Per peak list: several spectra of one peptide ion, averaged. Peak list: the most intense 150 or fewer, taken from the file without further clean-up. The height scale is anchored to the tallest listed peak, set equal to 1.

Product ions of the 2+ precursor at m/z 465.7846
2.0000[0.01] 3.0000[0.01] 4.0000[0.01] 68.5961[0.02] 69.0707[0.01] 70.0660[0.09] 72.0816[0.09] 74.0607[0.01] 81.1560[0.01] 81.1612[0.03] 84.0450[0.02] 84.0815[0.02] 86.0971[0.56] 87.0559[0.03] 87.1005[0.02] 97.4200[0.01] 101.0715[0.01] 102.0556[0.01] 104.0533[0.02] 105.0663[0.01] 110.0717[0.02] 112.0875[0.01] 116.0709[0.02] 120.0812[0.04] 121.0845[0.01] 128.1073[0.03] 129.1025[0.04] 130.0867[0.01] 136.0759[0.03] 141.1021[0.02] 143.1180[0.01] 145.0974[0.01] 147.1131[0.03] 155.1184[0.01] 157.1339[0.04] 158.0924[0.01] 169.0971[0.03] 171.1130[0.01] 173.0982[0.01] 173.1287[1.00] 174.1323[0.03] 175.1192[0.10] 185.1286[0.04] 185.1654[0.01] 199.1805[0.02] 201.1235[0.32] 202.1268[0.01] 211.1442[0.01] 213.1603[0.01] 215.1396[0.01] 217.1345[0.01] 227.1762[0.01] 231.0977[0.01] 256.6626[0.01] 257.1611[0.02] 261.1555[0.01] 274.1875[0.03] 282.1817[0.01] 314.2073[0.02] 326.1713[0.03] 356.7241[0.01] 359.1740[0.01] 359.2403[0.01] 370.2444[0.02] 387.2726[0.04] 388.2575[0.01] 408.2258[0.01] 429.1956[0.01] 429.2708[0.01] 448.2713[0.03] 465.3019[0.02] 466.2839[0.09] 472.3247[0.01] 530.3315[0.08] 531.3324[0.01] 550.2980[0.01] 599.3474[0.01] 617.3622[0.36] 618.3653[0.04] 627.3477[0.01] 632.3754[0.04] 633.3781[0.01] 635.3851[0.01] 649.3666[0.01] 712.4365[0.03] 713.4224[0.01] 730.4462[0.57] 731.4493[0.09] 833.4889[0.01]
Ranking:
1. SILSE(+14.02)LVR	high
PTMs: methylation on E5
Calculated mass: 929.5546 Da
From protein: Large ribosomal subunit protein uL4 (rplD, P60723)
Position in protein: 107-114
Fragment ions:
ion	m/z
y1 +R	175.1192
y2 +V	274.1875
y3 +L	387.2726
y4 +E(+14.02)	530.3315
y5 +S	617.3622
y6 +L	730.4462
b2 +SI	201.1235
b3 +L	314.2073
y1-17	158.0924
y2-17	257.1611
y3-17	370.2444
y4-18(2+)	256.6626
y5-18	599.3474
y6-18	712.4365
y6-17	713.4224
y6-18(2+)	356.7241
a2	173.1287
LV-28 internal	185.1654
IL-28 internal	199.1805
LV internal	213.1603
IL internal	227.1762
SE(+14.02) internal	231.0977
V immonium	72.0816
L/I immonium	86.0971
R-17 immonium	112.0875
L/I immonium M+1	87.1005
a2 M+1	174.1323
b2 M+1	202.1268
y4 M+1	531.3324
y5 M+1	618.3653
y6 M+1	731.4493

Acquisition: Sampled organism(s): Escherichia coli. Fragmented by HCD.